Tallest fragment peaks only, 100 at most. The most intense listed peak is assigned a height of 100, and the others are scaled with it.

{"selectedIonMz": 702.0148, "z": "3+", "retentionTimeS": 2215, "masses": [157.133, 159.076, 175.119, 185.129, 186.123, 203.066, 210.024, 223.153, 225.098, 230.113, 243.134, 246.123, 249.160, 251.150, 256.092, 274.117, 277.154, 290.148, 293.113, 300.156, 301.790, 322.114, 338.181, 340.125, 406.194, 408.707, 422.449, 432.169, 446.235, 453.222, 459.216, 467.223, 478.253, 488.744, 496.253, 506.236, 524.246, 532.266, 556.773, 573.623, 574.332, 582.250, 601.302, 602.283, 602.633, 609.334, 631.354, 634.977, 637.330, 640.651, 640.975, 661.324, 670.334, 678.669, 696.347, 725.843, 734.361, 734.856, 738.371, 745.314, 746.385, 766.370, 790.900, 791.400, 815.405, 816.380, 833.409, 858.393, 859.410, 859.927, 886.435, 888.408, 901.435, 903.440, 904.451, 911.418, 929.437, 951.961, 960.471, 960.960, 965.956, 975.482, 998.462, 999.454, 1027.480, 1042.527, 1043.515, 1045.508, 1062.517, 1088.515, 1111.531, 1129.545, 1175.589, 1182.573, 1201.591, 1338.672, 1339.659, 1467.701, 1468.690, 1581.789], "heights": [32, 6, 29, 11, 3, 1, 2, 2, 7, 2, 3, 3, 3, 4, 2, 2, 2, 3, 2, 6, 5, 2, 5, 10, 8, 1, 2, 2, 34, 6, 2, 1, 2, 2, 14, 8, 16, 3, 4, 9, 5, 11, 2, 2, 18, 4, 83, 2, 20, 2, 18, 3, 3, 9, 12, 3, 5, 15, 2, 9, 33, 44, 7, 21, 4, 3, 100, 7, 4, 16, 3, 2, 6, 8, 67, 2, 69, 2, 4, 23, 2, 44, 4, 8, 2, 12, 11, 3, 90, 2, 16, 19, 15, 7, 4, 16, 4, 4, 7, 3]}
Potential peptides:
#1 AIDSHLEYISAASDGKGVDR (prob. 0.99)
PTMs: none | Calculated mass: 2103.0233 Da | Intensity explained: 77% | Backbone bonds with an ion: 16 of 19 | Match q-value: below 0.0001 | Organism: Sordaria macrospora | Residues the ladder does not order: A1-I2, S4-H5, G17-V18
What each peak is:
175.119,y1
290.148,y2
446.235,y4
574.332,y5
631.354,y6
746.385,y7
833.409,y8
904.451,y9
975.482,y10
1062.517,y11
1175.589,y12
1338.672,y13
1467.701,y14
734.361,y14^2+
790.900,y15^2+
960.471,y18^2+
185.129,b2
300.156,b3
524.246,b5
637.330,b6
766.370,b7
929.437,b8
1042.527,b9
1129.545,b10
815.405,y8-H2O
816.380,y8-NH3
886.435,y9-H2O
1045.508,y11-NH3
661.324,y13-NH3^2+
725.843,y14-NH3^2+
951.961,y18-NH3^2+
506.236,b5-H2O
911.418,b8-H2O
1111.531,b10-H2O
1182.573,b11-H2O
157.133,a2
496.253,a5
609.334,a6
696.347,precursor-NH3^3+
159.076,internal SA
186.123,internal GK
203.066,internal DS
225.098,internal SH
230.113,internal SAA
243.134,internal LE
249.160,internal YI-CO
251.150,internal HL
277.154,internal YI
293.113,internal EY
322.114,internal DSH-H2O
338.181,internal SHL
340.125,internal DSH
406.194,internal LEY
467.223,internal SHLE

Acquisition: Sample organism: Sordaria macrospora. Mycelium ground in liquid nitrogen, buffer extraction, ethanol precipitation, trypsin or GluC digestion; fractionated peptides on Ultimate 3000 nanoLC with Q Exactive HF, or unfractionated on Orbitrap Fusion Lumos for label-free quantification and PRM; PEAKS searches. Sample conditions: strain: R19027 (wild type); genotype: wild type; genome: PRJNA391581; material: mycelium; time: 7 days; medium: BMM liquid medium; method: trypsin digestion, pH 8. Digestion: trypsin.